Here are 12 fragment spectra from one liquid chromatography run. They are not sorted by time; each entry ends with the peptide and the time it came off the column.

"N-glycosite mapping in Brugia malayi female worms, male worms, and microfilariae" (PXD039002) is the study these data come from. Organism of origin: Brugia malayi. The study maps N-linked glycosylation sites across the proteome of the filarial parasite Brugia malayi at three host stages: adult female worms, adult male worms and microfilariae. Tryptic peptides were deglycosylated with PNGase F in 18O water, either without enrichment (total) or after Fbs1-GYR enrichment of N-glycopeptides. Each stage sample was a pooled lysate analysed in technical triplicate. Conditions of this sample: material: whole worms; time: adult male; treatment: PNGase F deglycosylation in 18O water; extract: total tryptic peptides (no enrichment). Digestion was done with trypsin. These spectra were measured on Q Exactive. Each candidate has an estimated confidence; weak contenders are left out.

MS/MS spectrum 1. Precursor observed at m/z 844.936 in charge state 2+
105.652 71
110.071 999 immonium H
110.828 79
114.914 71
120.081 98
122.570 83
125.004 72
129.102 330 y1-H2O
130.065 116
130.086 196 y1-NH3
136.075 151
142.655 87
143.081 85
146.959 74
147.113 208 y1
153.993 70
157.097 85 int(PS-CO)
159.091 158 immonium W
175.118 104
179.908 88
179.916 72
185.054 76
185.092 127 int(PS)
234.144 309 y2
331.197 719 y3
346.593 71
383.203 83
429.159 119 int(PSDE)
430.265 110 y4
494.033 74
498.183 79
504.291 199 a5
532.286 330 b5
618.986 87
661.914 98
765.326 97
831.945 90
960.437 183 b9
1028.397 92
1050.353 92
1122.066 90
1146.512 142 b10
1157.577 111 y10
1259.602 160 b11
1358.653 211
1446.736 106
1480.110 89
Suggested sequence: (-17.03)-QGLIHPSDEWIVPSK, probability 99%
Retention time: 141.7 min

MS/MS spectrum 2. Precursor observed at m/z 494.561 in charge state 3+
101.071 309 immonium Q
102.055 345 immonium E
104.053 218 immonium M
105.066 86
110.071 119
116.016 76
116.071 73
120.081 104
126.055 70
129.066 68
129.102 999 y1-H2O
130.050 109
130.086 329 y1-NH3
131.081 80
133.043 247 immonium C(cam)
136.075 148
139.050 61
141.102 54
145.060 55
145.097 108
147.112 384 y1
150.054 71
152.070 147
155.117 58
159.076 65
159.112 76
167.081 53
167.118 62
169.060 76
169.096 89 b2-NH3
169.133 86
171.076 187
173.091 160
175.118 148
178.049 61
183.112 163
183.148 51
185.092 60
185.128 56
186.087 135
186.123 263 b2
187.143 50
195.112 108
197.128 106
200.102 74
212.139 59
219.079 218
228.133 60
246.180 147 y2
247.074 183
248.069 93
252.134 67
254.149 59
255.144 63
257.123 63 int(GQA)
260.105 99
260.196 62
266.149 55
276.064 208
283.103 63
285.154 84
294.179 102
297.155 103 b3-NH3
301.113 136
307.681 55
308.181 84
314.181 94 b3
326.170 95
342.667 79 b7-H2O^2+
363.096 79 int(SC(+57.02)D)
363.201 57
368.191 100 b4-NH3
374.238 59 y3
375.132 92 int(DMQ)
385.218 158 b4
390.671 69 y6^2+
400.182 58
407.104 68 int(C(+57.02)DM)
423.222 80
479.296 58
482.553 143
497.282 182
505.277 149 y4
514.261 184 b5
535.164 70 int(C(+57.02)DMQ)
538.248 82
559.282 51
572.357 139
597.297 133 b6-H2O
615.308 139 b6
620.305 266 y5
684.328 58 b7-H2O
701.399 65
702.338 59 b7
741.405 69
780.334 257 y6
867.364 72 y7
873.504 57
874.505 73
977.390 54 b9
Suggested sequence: KGQAETSC(+57.02)DMQVK, probability 99%
Retention time: 120.5 min

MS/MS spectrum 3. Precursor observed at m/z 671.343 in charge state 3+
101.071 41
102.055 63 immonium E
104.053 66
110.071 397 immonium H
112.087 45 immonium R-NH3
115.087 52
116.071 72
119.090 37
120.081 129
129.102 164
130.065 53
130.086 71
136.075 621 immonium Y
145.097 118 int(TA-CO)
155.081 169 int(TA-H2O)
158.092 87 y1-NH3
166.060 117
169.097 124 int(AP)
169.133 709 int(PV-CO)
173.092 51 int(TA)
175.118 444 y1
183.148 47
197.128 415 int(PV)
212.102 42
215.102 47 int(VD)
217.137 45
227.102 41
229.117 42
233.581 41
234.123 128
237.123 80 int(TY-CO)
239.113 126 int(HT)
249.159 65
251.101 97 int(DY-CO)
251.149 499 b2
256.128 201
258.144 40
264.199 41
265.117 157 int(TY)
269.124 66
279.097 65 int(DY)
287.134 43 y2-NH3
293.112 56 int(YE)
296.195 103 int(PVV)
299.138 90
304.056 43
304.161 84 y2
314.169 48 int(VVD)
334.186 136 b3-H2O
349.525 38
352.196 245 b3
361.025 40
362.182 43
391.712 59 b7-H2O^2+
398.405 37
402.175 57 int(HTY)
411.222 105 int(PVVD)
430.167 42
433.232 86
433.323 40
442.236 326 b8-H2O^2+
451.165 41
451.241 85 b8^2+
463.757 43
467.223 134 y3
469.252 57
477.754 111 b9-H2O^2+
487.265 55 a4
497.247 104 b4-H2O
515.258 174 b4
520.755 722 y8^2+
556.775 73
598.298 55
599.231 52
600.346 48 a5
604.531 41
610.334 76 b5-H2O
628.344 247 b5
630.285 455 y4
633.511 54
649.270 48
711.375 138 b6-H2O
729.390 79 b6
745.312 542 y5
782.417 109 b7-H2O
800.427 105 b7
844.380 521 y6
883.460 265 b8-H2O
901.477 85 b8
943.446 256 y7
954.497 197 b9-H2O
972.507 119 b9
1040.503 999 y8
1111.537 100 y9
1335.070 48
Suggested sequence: LHTYITATAPVVDYYER, probability 99%
Retention time: 151.0 min

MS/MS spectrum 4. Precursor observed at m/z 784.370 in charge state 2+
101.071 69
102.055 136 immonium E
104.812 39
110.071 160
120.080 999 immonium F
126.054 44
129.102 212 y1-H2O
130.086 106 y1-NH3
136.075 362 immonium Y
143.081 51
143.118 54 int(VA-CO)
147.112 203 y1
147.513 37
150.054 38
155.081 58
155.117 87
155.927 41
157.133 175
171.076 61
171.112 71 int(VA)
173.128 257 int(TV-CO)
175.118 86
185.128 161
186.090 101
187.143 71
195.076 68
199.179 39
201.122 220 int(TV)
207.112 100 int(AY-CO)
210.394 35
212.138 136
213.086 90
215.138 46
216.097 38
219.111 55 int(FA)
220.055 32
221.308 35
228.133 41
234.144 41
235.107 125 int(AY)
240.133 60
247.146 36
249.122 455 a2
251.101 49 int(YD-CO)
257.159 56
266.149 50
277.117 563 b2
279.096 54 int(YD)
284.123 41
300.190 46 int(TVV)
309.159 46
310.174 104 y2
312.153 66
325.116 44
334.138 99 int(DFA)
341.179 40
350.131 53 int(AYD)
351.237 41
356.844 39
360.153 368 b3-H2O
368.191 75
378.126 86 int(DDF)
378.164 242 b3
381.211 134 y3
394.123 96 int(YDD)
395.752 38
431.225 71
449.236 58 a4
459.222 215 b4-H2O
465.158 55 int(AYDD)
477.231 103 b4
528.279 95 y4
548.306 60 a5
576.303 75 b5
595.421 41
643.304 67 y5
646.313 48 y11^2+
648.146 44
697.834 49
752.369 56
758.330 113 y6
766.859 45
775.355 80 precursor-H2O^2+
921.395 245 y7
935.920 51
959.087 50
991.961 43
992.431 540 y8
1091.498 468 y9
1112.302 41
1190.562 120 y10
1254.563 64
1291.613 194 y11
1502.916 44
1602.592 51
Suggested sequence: FETVVAYDDFAYK, probability 99%
Retention time: 138.1 min

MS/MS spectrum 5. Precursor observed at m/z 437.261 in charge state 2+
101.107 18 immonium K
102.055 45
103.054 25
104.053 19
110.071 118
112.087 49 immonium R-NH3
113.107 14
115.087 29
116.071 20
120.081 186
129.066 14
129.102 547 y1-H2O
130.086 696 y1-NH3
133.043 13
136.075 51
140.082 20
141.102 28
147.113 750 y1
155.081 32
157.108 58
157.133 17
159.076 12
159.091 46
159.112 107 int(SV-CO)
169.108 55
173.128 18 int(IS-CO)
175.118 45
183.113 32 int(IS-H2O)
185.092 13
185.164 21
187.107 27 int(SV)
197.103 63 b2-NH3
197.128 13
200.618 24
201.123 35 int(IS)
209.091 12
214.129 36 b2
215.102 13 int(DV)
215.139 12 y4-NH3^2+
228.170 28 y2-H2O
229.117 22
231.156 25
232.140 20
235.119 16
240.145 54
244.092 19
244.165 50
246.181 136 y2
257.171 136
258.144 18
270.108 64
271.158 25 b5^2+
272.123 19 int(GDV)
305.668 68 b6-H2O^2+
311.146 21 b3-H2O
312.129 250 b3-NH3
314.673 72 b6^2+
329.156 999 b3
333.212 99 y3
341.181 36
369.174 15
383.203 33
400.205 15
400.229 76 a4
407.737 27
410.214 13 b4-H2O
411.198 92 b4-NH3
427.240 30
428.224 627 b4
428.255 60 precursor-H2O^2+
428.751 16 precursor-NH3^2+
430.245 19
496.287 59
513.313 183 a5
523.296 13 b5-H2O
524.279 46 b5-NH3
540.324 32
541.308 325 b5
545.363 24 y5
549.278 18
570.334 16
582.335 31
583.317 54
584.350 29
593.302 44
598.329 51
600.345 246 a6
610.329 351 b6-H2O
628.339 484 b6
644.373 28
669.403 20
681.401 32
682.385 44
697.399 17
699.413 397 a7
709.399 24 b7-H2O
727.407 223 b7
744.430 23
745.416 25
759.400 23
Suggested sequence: RGDVISVK, probability 99%
Retention time: 132.2 min

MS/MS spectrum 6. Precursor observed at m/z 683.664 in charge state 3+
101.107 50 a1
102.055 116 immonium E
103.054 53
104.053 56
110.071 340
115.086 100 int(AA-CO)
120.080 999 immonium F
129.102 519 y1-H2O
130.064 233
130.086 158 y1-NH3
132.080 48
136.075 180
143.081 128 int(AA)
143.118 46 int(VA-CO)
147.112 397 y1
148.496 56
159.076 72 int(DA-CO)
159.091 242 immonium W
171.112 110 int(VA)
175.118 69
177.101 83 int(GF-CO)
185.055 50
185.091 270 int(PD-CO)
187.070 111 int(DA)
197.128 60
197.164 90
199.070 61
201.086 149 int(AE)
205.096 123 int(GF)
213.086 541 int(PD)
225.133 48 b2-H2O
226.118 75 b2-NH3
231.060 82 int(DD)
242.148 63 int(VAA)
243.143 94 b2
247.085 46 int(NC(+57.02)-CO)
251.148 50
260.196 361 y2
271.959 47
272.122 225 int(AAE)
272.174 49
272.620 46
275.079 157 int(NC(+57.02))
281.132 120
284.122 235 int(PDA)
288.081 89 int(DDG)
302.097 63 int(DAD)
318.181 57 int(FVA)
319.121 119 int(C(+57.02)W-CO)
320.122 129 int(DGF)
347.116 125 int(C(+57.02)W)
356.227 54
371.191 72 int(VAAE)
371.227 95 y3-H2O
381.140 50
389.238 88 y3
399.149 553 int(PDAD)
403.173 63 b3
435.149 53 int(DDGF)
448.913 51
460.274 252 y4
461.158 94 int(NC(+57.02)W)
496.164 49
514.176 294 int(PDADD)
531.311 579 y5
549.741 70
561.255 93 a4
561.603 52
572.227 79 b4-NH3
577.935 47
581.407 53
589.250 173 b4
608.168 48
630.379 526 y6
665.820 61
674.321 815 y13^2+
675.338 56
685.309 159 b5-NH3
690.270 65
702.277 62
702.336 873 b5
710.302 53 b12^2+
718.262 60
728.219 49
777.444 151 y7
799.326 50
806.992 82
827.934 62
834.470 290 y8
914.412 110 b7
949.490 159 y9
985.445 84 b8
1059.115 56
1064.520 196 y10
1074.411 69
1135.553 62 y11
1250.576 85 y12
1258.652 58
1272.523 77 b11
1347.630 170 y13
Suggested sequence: KNC(+57.02)WIPDADDGFVAAEIK, probability 99%
Retention time: 153.7 min

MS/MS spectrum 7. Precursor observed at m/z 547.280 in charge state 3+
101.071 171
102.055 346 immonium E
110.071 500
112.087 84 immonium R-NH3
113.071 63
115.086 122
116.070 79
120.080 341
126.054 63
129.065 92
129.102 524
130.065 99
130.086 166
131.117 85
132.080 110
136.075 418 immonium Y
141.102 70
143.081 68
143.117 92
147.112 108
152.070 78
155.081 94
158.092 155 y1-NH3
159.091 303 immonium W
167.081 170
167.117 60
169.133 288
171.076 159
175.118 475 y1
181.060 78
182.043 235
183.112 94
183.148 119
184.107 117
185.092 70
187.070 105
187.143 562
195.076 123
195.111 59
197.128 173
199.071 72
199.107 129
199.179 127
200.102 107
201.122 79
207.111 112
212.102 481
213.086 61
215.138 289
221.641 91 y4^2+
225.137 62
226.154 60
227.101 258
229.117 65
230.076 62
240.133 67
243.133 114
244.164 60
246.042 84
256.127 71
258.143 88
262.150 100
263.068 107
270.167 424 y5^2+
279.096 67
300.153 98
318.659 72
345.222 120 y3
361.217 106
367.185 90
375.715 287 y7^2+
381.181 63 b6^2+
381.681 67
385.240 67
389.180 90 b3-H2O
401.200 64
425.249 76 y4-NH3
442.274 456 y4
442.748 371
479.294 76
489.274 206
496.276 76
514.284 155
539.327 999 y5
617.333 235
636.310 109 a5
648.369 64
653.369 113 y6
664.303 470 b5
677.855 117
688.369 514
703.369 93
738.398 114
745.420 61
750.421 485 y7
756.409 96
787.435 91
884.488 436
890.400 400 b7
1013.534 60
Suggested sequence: KYDAWPEPNPPLGR, probability 99%
Another precursor seems to contribute: TIEGILEPVAQQVSR [z=3] - 215.138 b2 | 262.150 y2 | 361.217 y3 | 401.200 b4 | 489.274 y4 | 514.284 b5 | 617.333 y5 | 688.369 y6 | 756.409 b7 | 787.435 y7 | 884.488 y8 | 1013.534 y9
Retention time: 143.1 min

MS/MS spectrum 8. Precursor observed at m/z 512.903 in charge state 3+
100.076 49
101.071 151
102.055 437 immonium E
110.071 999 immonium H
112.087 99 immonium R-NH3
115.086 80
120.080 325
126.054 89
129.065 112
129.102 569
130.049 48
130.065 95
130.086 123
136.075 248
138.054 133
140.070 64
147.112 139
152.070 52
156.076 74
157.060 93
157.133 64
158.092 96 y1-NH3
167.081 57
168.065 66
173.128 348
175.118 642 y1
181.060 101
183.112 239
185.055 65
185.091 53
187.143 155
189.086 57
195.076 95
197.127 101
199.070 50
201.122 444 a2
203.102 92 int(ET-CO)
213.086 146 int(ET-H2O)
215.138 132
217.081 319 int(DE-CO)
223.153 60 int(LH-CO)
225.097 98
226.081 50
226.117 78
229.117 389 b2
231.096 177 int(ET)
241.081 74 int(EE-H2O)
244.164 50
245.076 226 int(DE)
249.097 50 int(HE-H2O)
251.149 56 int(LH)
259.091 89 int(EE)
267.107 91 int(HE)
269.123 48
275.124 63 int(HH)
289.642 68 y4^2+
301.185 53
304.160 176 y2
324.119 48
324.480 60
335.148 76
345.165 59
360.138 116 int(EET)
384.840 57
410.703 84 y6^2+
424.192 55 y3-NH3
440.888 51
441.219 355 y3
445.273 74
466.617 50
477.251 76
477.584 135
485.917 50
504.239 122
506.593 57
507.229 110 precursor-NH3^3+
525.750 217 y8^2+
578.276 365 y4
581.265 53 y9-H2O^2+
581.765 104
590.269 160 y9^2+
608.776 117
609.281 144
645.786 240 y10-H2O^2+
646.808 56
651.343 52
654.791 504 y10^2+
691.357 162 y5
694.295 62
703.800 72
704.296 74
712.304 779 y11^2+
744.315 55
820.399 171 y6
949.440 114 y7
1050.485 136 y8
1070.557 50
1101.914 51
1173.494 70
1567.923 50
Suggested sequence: LDEETEELHHER, probability 99%
Retention time: 139.2 min

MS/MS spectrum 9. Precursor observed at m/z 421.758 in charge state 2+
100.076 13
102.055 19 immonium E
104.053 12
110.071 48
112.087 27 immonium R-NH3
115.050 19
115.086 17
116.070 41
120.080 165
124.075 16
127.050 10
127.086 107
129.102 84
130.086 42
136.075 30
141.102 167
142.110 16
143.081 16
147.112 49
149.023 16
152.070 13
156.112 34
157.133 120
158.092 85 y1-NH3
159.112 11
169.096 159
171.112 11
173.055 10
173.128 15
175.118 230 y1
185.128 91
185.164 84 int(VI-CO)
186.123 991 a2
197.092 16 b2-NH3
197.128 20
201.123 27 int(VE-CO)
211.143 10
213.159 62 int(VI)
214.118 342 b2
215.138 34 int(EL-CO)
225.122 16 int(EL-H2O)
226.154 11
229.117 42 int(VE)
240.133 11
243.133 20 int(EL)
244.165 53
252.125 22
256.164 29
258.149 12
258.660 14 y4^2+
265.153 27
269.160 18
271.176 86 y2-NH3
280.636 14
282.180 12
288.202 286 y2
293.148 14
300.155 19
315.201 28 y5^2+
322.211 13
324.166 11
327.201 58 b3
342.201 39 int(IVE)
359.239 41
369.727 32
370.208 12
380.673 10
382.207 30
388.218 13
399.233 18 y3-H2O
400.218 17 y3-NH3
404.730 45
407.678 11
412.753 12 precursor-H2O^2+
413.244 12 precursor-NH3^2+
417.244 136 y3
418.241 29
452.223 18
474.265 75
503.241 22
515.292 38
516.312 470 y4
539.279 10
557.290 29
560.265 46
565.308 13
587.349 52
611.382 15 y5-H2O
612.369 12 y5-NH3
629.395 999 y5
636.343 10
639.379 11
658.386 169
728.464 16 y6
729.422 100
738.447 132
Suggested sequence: NVIVELR, probability 99%
Retention time: 127.7 min

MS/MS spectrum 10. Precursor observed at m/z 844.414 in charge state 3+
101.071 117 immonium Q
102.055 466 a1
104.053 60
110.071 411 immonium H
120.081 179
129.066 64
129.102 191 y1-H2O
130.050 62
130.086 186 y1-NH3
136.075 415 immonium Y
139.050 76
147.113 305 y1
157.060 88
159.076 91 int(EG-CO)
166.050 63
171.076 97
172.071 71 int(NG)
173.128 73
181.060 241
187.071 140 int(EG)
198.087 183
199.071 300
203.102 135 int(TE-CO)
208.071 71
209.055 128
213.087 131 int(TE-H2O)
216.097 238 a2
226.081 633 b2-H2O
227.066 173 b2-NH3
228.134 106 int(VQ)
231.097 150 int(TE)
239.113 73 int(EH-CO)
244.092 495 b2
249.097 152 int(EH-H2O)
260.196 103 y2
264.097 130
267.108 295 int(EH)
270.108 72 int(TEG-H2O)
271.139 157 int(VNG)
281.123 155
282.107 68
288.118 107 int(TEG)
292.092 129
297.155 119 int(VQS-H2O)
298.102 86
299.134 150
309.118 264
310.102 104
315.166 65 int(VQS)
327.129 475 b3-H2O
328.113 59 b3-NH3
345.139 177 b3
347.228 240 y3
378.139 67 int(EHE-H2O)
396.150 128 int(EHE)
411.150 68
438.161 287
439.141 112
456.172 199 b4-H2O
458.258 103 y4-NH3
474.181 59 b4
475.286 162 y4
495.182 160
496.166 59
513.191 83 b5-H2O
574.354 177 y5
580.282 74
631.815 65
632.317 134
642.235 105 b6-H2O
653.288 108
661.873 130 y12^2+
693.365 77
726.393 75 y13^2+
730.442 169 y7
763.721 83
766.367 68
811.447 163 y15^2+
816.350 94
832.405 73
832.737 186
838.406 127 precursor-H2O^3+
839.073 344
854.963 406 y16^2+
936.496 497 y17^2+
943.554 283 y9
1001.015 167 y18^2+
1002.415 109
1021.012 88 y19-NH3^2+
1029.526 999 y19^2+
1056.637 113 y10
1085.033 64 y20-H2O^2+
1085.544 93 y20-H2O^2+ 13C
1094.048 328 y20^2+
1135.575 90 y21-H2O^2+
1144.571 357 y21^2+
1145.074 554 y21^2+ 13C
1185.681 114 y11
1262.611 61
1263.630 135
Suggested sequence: ENTEGEYSGIEHEIVNGVVQSIK, probability 99%
Retention time: 162.3 min

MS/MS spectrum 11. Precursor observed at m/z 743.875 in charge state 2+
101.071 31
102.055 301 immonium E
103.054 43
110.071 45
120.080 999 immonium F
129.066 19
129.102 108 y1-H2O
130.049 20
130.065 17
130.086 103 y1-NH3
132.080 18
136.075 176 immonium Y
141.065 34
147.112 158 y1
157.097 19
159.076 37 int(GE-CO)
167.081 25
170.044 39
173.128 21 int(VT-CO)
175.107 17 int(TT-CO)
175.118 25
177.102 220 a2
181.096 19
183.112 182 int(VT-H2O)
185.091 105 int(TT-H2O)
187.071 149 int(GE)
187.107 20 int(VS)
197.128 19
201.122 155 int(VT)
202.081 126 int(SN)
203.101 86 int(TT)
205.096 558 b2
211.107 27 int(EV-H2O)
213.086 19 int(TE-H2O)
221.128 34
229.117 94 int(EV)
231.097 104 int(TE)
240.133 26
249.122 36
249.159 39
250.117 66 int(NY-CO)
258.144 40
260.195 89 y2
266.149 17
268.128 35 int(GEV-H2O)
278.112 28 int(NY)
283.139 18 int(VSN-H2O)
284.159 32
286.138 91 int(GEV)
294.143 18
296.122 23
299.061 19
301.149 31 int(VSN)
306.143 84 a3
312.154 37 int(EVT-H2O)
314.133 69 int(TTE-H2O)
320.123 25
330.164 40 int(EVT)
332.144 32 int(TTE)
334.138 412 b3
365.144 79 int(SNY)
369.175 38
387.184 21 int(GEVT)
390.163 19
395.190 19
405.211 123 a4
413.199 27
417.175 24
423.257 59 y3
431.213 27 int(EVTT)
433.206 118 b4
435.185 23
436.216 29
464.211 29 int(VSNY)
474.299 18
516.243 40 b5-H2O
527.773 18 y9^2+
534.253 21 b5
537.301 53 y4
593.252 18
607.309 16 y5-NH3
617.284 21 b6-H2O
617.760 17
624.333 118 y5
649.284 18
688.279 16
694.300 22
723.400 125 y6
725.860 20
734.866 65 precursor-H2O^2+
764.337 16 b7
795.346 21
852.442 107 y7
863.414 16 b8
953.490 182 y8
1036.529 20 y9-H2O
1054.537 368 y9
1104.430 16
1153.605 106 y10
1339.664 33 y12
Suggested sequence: FGEVTTEVSNYIK, probability 99%
Retention time: 135.0 min

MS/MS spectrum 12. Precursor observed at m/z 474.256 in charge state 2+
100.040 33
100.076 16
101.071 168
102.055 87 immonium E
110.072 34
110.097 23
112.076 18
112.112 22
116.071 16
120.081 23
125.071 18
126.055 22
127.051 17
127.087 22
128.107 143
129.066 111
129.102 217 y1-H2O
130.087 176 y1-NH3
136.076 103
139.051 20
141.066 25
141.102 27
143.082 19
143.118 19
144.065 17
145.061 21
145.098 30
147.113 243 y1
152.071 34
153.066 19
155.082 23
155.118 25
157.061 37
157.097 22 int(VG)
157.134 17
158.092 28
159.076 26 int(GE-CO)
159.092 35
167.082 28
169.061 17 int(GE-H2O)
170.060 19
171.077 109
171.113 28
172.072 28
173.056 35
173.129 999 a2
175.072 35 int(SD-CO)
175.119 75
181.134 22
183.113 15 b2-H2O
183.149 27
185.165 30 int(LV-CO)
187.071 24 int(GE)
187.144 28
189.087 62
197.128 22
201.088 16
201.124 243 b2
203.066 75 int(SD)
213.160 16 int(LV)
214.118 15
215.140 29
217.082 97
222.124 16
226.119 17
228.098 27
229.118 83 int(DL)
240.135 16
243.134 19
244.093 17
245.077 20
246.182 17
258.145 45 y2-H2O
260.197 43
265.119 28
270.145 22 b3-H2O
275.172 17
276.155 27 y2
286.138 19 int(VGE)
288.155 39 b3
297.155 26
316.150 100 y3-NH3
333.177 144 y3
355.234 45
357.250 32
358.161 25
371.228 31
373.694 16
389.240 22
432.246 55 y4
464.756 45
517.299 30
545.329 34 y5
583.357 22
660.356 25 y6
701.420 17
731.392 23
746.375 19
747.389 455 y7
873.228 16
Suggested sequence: TVSDLVGEK, probability 99%
Retention time: 110.6 min